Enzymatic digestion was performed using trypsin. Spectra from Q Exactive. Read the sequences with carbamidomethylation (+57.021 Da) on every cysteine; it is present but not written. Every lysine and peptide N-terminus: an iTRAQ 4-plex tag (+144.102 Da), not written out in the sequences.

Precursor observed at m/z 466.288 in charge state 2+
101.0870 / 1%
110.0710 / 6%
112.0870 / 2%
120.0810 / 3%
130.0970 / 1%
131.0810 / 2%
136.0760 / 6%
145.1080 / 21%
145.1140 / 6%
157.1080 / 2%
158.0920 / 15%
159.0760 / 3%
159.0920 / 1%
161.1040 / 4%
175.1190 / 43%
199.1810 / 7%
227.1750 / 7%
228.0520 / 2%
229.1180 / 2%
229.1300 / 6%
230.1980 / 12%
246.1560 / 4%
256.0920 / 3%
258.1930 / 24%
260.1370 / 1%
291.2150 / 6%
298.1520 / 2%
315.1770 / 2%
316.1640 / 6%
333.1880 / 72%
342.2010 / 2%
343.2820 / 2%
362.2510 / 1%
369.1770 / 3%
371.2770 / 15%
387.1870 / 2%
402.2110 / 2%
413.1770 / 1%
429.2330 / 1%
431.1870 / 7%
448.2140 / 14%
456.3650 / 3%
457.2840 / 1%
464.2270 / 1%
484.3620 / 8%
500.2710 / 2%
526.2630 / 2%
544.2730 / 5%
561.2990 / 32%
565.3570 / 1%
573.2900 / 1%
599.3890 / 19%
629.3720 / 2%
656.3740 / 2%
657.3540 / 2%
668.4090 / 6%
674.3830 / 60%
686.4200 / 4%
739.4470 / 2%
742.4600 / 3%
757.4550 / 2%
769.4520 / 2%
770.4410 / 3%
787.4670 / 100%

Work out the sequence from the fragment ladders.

Neutral mass 930.561 Da (precursor m/z 466.288, 2+).

y series, read from the C-terminus, starting from water plus a proton (19.018):
y1 175.1190: +156.1012 = R
y2 246.1560: +71.0370 = A
y3 333.1880: +87.0320 = S
y4 448.2140: +115.0260 = D
y5 561.2990: +113.0850 = L/I
y6 674.3830: +113.0840 = L/I
MH+ minus the last y ion: 257.19 = L/I with the terminal +144.10

The b ladder begins at 1.007 (a proton) and is read from the N-terminus:
b1 258.1930: +257.1857 = L/I with the terminal +144.10
b2 371.2770: +113.0840 = L/I
b3 484.3620: +113.0850 = L/I
b4 599.3890: +115.0270 = D
b5 686.4200: +87.0310 = S
b6 757.4550: +71.0350 = A
Mass difference, last b ion to MH+ minus H2O: 156.10 = R

Assigned peptide LILDSAR, theoretical mass 930.562 Da. These steps cannot tell L from I.

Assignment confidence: 99%
Labelled peaks: 175.1190: y1 +R | 246.1560: y2 +A | 333.1880: y3 +S | 448.2140: y4 +D | 561.2990: y5 +L | 674.3830: y6 +I | 258.1930: b1 +L | 371.2770: b2 +I | 484.3620: b3 +L | 599.3890: b4 +D | 686.4200: b5 +S | 757.4550: b6 +A | 157.1080: y1-H2O | 158.0920: y1-NH3 | 229.1300: y2-NH3 | 315.1770: y3-H2O | 316.1640: y3-NH3 | 431.1870: y4-NH3 | 544.2730: y5-NH3 | 656.3740: y6-H2O | 657.3540: y6-NH3 | 668.4090: b5-H2O | 739.4470: b6-H2O | 230.1980: a1 | 343.2820: a2 | 456.3650: a3 | 457.2840: parent-H2O++ | 131.0810: int(SA-CO) | 159.0760: int(SA) | 199.1810: int(IL-CO) | 227.1750: int(IL) | 229.1180: int(LD) | 342.2010: int(ILD) | 387.1870: int(LDSA) | 429.2330: int(ILDS) | 112.0870: imm(R-NH3) | 145.1080: whole tag